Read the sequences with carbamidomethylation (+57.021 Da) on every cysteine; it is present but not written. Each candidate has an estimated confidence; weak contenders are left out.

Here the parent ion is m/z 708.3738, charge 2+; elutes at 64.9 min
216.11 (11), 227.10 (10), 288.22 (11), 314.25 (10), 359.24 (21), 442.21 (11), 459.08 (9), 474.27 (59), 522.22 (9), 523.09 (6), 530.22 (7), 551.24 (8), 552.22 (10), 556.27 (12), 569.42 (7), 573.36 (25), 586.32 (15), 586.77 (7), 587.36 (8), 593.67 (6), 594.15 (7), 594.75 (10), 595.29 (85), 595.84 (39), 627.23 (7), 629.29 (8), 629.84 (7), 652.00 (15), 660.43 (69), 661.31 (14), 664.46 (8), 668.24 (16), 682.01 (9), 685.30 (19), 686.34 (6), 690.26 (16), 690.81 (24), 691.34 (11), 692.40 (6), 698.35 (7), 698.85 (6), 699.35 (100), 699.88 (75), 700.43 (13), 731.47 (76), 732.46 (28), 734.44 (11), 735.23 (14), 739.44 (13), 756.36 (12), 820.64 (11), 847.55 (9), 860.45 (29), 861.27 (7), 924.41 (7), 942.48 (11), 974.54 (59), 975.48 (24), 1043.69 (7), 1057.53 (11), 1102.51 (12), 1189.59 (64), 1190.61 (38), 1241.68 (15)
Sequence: LLSQNEASVDALR - near certain, 99%
Formula: C59H102N18O22
Precursor error: -6.0 ppm
Intensity explained: 68%
Bond coverage: 12 of 12
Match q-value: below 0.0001
Protein: Dynein heavy chain (AB1Y20_010554, A0AB34ISL0)
Protein positions: 3055-3067
Organism: Prymnesium parvum
Observed mass: 1414.733 Da
Residues the ladder does not order: none
What each peak is: 227.10 [b2], 288.22 [y2], 314.25 [b3], 359.24 [y3], 442.21 [b4], 474.27 [y4], 556.27 [b5], 573.36 [y5], 586.32 [y11-H2O²⁺], 595.29 [y11²⁺], 652.00 [y12²⁺], 660.43 [y6], 661.31 [y6 isotope], 685.30 [b6], 686.34 [b6 isotope], 699.35 [precursor-H2O²⁺], 731.47 [y7], 732.46 [y7 isotope], 739.44 [b7-NH3], 756.36 [b7], 860.45 [y8], 861.27 [y8 isotope], 924.41 [b9-H2O], 942.48 [b9], 974.54 [y9], 975.48 [y9 isotope], 1057.53 [b10], 1102.51 [y10], 1189.59 [y11], 1190.61 [y11 isotope], 1241.68 [b12]

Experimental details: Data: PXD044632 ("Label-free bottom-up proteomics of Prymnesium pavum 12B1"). This sample is of Prymnesium parvum origin. Protease for the digest: trypsin. Acquisition details: instrument Orbitrap Fusion, fragmentation CID. Fragment m/z values are accurate only to about 0.5.